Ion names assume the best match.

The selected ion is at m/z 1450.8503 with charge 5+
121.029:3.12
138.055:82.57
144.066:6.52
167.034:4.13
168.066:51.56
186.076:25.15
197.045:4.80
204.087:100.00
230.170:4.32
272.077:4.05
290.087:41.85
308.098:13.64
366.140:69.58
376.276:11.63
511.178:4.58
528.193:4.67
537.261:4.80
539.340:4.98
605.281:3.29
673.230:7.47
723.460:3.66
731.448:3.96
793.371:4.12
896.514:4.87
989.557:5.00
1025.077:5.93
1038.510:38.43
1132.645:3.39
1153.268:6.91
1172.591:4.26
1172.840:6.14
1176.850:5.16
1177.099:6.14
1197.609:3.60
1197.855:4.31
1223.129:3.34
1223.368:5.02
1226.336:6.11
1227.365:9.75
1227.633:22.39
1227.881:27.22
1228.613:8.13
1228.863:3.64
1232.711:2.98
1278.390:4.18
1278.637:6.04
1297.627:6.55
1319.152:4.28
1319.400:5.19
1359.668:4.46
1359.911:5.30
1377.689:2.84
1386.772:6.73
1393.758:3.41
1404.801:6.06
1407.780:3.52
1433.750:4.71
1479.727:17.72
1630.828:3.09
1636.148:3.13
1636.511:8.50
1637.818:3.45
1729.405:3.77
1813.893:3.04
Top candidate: none found

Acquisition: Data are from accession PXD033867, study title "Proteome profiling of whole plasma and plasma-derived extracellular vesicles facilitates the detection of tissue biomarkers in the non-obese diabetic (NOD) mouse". Sample: Mus musculus. Experimental condition: strain: NOD; fraction: HiRIEF fraction 01. The enzyme used for digestion was trypsin. The measurements used Q Exactive HF as the mass spectrometer and HCD for fragmentation.